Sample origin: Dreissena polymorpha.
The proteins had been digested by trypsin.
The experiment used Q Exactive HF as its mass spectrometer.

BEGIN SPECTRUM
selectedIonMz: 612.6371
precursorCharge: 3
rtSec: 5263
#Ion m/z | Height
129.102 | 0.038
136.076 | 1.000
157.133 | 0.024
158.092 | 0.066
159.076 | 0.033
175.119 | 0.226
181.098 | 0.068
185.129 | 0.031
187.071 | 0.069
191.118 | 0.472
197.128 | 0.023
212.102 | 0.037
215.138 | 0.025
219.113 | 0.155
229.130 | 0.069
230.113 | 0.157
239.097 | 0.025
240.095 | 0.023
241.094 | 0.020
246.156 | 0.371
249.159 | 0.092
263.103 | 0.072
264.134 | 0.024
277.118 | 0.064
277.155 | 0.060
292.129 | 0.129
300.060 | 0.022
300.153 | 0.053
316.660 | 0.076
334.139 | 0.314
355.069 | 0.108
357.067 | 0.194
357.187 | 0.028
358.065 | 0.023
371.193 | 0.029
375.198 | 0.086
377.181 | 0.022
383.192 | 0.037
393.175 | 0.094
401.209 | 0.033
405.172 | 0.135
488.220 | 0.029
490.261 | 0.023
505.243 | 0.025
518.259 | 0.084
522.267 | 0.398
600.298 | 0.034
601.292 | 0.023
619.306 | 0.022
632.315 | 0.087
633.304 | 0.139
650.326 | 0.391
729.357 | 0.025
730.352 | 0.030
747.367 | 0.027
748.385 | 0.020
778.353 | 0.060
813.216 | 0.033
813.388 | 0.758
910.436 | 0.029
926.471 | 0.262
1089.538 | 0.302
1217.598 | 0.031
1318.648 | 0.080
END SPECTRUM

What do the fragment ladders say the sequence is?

Precursor record: m/z 612.6371 | charge 3+ | neutral mass 1834.889 Da.

y ions in order from the C-terminus, measured from water plus a proton (19.018):
y1 175.119: +156.101 = R
y2 246.156: +71.037 = A
y3 375.198: +129.042 = E
y4 522.267: +147.069 = F
y5 650.326: +128.059 = Q
y6 813.388: +163.062 = Y
y7 926.471: +113.083 = L/I
y8 1089.538: +163.067 = Y
y9 1217.598: +128.060 = Q
y10 1318.648: +101.050 = T
From: last y ion; to: whole peptide (MH+); difference: 517.25 = a gap that this step does not resolve

The b series goes from the N-terminus, and its starting value is a proton (1.007):
b2 219.113: +218.106 = a gap (could be A + F, in either order)
b3 334.139: +115.026 = D
b5 518.259: +184.120 = a gap (could be A + L/I, in either order)
b6 619.306: +101.047 = T
b7 747.367: +128.061 = Q
b8 910.436: +163.069 = Y

Putting the steps together: <gap 218.106>D<gap 184.120>TQYLYQFEAR. This is not a full sequence. L = Leu or Ile.

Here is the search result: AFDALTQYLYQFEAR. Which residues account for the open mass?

218.106 Da is AF, whose residues add up to 218.106.
184.120 Da is AL, whose residues add up to 184.121.
Calculated mass 1834.889 Da; observed 1834.889 Da.

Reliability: confident, 99%
Assignments:
Imm-Y: 136.076
int. AL-CO: 157.133
y1-NH3+: 158.092
int. DA-CO: 159.076
y1+: 175.119
int. AL: 185.129
int. DA: 187.071
a2+: 191.118
int. LT-H2O: 197.128
int. TQ-H2O: 212.102
int. LT: 215.138
b2+: 219.113
y2-NH3+: 229.130
int. TQ: 230.113
y2+: 246.156
int. YL-CO: 249.159
int. FD: 263.103
int. QY-CO: 264.134
int. FE: 277.118
int. YL: 277.155
int. QY: 292.129
int. DAL: 300.153
y5-H2O++: 316.660
b3+: 334.139
y3-H2O+: 357.187
y3+: 375.198
int. TQY: 393.175
y4-NH3+: 505.243
b5+: 518.259
y4+: 522.267
y9-H2O++: 600.298
b6-H2O+: 601.292
b6+: 619.306
y5-H2O+: 632.315
y5-NH3+: 633.304
y5+: 650.326
b7-H2O+: 729.357
b7+: 747.367
y6+: 813.388
b8+: 910.436
y7+: 926.471
y8+: 1089.538
y9+: 1217.598
y10+: 1318.648